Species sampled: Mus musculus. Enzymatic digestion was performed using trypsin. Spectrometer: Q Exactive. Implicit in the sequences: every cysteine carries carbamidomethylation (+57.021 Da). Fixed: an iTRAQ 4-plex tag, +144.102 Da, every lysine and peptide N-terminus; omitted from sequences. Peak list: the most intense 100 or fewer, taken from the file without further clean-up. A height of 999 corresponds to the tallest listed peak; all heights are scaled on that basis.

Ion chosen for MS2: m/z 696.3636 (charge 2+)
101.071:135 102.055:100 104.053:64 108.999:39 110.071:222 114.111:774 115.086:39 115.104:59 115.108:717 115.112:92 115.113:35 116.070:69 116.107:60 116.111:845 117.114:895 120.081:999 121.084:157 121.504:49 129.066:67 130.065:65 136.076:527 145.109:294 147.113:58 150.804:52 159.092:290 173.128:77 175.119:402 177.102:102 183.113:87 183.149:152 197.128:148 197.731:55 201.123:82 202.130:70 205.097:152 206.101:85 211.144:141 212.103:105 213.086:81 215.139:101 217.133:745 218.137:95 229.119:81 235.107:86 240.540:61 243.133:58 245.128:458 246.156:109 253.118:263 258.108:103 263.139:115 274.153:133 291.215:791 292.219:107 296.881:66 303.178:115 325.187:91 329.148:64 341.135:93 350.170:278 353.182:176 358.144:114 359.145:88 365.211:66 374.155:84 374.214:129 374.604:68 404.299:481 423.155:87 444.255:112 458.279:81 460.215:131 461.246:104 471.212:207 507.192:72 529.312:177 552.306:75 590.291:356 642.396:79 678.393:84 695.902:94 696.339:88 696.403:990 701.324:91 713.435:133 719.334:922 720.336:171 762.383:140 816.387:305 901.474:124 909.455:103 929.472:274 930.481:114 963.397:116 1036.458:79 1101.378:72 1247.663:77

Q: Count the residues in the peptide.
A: It contains 11 residues.

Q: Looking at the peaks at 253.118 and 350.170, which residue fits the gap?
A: A residue mass of 97.053, that of proline (P), matches the observed gap of 97.052.

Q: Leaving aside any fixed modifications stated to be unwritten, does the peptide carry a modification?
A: None.

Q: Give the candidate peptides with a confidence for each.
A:
1. TQSEEPLLPFS 0.99

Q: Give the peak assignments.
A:
  253.12 y2+
  350.17 y3+
  246.16 b1+
  374.21 b2+
  461.25 b3+
  590.29 b4+
  719.33 b5+
  816.39 b6+
  929.47 b7+
  235.11 y2-H2O+
  701.32 b5-H2O+
  901.47 a7+
  101.07 imm Q
  102.06 imm E
  120.08 imm F
  145.11 tag ion
  114.11 tag reporter
  115.10 tag reporter
  115.11 tag reporter
  115.11 tag reporter
  115.11 tag reporter
  116.11 tag reporter
  116.11 tag reporter
  117.11 tag reporter
  121.08 imm F 13C
  720.34 b5+ 13C
  930.48 b7+ 13C

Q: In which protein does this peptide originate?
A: Pleckstrin homology domain-containing family A member 3 (Plekha3, Q9ERS4), residues 287 to 297.

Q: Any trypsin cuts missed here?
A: No, none.